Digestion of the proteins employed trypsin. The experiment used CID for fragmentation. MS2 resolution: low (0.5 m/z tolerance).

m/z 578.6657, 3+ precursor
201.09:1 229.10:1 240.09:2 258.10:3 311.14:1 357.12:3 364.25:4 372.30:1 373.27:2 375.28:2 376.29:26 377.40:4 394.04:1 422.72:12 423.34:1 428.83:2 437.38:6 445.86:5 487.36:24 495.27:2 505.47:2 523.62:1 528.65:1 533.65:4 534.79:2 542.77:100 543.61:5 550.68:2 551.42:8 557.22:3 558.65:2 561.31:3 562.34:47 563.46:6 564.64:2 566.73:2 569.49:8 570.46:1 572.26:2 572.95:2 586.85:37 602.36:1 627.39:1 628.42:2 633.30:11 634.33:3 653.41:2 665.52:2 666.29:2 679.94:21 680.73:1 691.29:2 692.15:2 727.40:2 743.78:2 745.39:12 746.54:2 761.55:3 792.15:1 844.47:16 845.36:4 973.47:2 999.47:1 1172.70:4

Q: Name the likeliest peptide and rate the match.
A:
* [+229.1629]-EVTSVVEQAWK[+229.1629] 0.99

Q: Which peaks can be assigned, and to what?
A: 542.77 (b8-H2O++), 562.34 (y2+), 586.85 (b9++), 376.29 (y1+), 487.36 (b7++), 844.47 (b6+), 422.72 (b6++), 745.39 (b5+), 633.30 (y3+), 551.42 (b8++), 563.46 (y2+ isotope), 445.86 (y5++), 845.36 (b6+ isotope), 1172.70 (b9+), 364.25 (b5-H2O++), 377.40 (y1+ isotope), 761.55 (y4+), 634.33 (y3+ isotope), 727.40 (b5-H2O+), 973.47 (b7+), 628.42 (b4-H2O+), 746.54 (b5+ isotope)

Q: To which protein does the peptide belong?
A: Sacsin (SACS, Q9NZJ4, Homo sapiens), residues 4309 to 4319; the same sequence is also encoded elsewhere (other genes: 1).

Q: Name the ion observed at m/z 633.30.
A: m/z 633.30 corresponds to y3+, i.e. the last 3 residues (AWK), charge 1+.

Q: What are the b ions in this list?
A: b5, b6, b7, b8 and b9.